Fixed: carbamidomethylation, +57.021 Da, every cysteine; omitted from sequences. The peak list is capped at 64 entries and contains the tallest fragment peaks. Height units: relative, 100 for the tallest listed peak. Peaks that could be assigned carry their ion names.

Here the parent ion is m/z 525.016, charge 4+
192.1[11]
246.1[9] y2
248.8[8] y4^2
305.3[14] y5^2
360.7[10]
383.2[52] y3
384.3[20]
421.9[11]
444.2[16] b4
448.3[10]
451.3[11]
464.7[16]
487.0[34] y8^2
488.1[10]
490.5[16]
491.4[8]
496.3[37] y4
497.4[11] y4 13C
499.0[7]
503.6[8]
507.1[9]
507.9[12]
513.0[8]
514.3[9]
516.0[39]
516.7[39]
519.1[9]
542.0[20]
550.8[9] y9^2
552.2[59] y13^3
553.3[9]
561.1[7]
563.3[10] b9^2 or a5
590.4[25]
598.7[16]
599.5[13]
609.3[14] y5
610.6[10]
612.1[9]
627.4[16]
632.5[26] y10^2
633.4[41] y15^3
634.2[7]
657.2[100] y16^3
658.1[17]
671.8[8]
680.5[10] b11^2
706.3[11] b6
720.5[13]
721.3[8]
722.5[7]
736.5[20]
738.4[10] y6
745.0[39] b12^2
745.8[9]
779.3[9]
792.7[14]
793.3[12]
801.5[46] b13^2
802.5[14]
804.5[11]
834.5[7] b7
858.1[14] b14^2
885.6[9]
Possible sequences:
#1 KAEDFDKYQAYELIHAR | high
Mods: none | Molecular formula: C95H141N25O29 | Theoretical neutral mass: 2096.0327 Da | Explained intensity: 51% | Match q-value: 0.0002 | Protein's organism: Ceratopteris richardii | Stretches of unproven order: E3-D4, F5-D6, A10-Y11, A16-R17

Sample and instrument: The analysed material came from Ceratopteris richardii. Sample conditions: run type: fraction series; material: frond extract; extract: native extract, size exclusion chromatography. Digestion enzyme: trypsin. Mass spectrometer used: Orbitrap Fusion. Expect fragment mass errors of up to 0.5 m/z.